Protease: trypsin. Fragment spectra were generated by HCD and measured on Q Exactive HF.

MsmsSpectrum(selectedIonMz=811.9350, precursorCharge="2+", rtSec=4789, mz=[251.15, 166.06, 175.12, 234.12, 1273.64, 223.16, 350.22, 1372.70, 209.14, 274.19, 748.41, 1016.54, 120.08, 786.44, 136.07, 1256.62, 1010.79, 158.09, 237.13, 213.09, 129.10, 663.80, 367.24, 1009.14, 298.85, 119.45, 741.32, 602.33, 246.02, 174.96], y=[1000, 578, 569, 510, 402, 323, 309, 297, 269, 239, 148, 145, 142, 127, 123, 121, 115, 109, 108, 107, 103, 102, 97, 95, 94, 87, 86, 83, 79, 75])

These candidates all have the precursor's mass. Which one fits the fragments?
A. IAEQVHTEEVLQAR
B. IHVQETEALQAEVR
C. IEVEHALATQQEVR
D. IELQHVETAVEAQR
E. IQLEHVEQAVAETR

IHVQETEALQAEVR, option B. Matches among the b and y ions: 1 for A, 9 for B, 2 for C, 2 for D and 1 for E.

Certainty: high, 99%
Marked peaks: 158.09: y1-NH3; 175.12: y1; 209.14: HV-CO internal; 223.16: a2; 237.13: HV internal; 251.15: b2; 274.19: y2; 350.22: b3; 602.33: y5; 786.44: y7; 1016.54: y9; 1256.62: y11-NH3; 1273.64: y11; 1372.70: y12